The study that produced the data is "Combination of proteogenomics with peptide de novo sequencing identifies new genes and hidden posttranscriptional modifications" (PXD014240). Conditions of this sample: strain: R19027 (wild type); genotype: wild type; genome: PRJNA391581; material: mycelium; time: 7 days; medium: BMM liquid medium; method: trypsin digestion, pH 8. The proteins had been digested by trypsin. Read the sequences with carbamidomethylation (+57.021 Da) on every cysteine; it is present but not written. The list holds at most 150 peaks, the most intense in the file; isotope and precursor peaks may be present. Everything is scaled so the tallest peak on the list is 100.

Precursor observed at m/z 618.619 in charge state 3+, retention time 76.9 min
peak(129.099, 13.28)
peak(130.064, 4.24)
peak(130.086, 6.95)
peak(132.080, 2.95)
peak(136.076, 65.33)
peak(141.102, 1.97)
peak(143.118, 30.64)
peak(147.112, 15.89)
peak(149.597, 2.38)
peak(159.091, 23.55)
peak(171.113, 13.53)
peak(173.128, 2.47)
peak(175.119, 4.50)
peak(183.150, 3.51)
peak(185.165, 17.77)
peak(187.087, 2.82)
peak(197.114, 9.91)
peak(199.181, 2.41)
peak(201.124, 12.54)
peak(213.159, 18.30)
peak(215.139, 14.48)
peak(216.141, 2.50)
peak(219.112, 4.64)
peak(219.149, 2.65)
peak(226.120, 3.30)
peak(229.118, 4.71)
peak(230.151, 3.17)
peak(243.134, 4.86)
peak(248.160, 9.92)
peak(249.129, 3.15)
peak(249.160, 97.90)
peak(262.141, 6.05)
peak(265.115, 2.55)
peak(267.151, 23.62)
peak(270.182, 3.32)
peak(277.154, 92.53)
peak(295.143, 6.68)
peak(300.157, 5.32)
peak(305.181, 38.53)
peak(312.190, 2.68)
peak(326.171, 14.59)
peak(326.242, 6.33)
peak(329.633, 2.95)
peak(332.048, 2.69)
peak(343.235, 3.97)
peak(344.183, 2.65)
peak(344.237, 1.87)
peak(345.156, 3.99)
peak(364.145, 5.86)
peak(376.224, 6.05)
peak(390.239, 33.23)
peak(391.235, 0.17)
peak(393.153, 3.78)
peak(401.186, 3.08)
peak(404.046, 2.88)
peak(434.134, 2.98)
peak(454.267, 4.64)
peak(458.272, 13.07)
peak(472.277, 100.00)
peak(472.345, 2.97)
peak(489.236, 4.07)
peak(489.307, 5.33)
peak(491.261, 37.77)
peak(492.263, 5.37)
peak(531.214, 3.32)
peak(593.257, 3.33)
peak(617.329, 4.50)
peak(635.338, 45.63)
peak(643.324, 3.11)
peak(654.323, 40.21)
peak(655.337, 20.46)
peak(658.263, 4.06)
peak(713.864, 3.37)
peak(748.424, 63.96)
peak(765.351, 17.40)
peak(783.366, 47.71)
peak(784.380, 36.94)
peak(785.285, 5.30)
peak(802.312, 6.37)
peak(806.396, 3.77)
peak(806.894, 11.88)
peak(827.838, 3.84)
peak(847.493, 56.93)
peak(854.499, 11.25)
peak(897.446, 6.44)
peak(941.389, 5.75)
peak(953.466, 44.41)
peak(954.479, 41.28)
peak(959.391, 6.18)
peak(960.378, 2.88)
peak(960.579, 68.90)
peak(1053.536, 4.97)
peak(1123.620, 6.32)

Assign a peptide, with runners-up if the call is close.
1. FFTDM(ox)SGVGLEYWGTK | 0.99

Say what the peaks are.
147.112 (y1), 248.160 (y2), 305.181 (y3), 491.261 (y4), 654.323 (y5), 783.366 (y6), 953.466 (y8), 295.143 (b2), 802.312 (b7), 130.086 (y1-NH3), 230.151 (y2-H2O), 765.351 (y6-H2O), 267.151 (a2), 270.182 (internal VGL), 300.157 (internal GLE), 345.156 (internal WGT), 136.076 (immonium Y), 159.091 (immonium W), 492.263 (y4 isotope)
Likely also present: LYLVIYPLDK [z=2] - 262.141 (y2), 277.154 (b2), 390.239 (b3), 472.277 (y4), 489.307 (b4), 635.338 (y5), 748.424 (y6), 847.493 (y7), 960.579 (y8)